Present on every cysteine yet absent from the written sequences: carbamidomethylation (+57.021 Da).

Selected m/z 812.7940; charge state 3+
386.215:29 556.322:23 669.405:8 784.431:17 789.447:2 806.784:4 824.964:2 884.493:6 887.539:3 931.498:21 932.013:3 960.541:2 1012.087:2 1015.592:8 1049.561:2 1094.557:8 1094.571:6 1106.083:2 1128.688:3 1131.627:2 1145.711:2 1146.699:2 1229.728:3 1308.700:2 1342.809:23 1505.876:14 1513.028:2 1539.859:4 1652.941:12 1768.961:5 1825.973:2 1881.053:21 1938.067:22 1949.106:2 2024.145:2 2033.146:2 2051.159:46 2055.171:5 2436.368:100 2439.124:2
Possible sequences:
#1 LILPHVDVQLK[hydroxyisobutyryl]YFDLGLPNR (confidence 0.90)
PTMs: hydroxyisobutyrylation on K11
Molecular formula: C115H182N28O30
Theoretical neutral mass: 2435.3577 Da
Matched intensity: 89%
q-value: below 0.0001
Organism: Mus musculus
Order not shown by the fragments: L1-H5, V6-D7, P18-N19
Ion assignments:
ion	m/z
y3	386.215
y5	556.322
y6	669.405
y7	784.431
y8	931.498
y9	1094.557
y10	1308.700
y13^2+	824.964
y15^2+	932.013
b8	887.539
b9	1015.592
b10	1128.688
b11	1342.809
b12	1505.876
b13	1652.941
b14^2+	884.493
b15	1881.053
b16	1938.067
b17	2051.159
b19^2+	1131.627
b16-H2O^2+	960.541
b17-H2O	2033.146
prec-H2O^3+	806.784
prec	2436.368

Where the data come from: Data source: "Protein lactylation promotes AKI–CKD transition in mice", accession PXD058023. Taxon: Mus musculus. Proteolysis was carried out with trypsin. Acquisition instrument: timsTOF Pro. Note that fragments of known charge are reported as if singly charged.